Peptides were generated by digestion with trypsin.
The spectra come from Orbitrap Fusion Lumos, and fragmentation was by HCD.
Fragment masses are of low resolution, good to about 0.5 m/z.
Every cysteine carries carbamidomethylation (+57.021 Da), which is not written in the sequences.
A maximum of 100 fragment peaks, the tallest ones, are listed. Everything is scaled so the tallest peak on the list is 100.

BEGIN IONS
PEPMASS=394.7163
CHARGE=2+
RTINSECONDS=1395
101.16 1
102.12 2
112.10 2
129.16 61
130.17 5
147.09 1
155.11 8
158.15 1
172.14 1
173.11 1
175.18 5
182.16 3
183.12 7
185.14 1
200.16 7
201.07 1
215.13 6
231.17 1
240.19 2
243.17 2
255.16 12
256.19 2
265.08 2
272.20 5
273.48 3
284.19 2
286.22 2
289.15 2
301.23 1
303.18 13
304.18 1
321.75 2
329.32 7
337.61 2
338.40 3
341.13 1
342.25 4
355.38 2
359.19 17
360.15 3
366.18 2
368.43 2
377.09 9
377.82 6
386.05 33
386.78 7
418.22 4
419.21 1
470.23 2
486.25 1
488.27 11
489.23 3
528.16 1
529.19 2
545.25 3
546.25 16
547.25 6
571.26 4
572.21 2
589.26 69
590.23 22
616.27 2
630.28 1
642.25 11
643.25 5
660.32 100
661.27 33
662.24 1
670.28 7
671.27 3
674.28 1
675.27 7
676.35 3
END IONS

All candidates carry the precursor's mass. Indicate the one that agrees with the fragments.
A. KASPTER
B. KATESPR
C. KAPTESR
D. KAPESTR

Answer B: KATESPR.

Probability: 99%
Peak identities: y1 at 175.18 | y2 at 272.20 | y3 at 359.19 | y4 at 488.27 | y5 at 589.26 | y6 at 660.32 | b2 at 200.16 | y2-NH3 at 255.16 | y3-NH3 at 342.25 | y5-H2O at 571.26 | y6-H2O at 642.25 | b2-H2O at 182.16 | b2-NH3 at 183.12 | parent-H2O++ at 386.05 | y3 iso1 at 360.15 | y5-H2O iso1 at 572.21 | y5 iso1 at 590.23 | y6 iso1 at 661.27